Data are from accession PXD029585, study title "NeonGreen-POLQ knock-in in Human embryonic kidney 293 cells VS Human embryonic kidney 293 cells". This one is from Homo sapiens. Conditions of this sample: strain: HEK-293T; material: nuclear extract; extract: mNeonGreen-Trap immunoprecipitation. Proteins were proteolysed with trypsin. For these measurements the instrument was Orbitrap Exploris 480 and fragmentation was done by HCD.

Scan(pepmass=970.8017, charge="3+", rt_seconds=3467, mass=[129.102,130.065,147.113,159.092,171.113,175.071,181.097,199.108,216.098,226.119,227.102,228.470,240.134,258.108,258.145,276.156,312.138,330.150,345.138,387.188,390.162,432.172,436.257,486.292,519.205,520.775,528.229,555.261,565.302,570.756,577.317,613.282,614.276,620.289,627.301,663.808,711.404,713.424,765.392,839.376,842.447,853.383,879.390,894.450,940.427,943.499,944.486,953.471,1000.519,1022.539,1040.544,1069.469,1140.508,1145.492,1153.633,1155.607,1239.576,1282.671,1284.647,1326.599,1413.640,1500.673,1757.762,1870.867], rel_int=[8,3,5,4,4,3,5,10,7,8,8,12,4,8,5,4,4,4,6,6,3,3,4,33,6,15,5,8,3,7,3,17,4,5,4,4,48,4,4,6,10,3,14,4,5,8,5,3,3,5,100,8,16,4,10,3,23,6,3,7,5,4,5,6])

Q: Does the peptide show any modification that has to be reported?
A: No, none.

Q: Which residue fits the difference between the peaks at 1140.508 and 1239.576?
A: Subtraction gives 99.068, which matches the residue mass of valine (V) (99.068).

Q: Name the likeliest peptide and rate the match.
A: KEEPEPETEAVSSSQEIPTMPQPIEK, 0.99

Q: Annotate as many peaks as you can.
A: y_1-18 at 129.102, y_1 at 147.113, int(AV) at 171.113, int(SS) at 175.071, int(PT-18) at 181.097, int(PT) at 199.108, int(SQ) at 216.098, int(PQ) at 226.119, int(EP) at 227.102, b_2-18 at 240.134, int(QE) at 258.108, b_2 at 258.145, y_2 at 276.156, int(PTM-18) at 312.138, int(PTM) at 330.150, int(SQE) at 345.138, b_3 at 387.188, int(SSSQ) at 390.162, int(SSQE) at 432.172, int(PQPI) at 436.257, y_4 at 486.292, y_9^2 at 520.775, int(PETEA) at 528.229, int(PTMPQ) at 555.261, int(PQPIE) at 565.302, b_10^2 at 570.756, y_10^2 at 577.317, b_5 at 613.282, b_11^2 at 620.289, int(PETEAV) at 627.301, b_12^2 at 663.808, y_6 at 711.404, b_7 at 839.376, y_7 at 842.447, b_16^2 at 879.390, b_8 at 940.427, y_8 at 943.499, y_9-18 at 1022.539, y_9 at 1040.544, b_9 at 1069.469, b_10 at 1140.508, y_10 at 1153.633, b_11 at 1239.576, y_11 at 1282.671, b_12 at 1326.599, b_13 at 1413.640, b_14 at 1500.673, b_16 at 1757.762, b_17 at 1870.867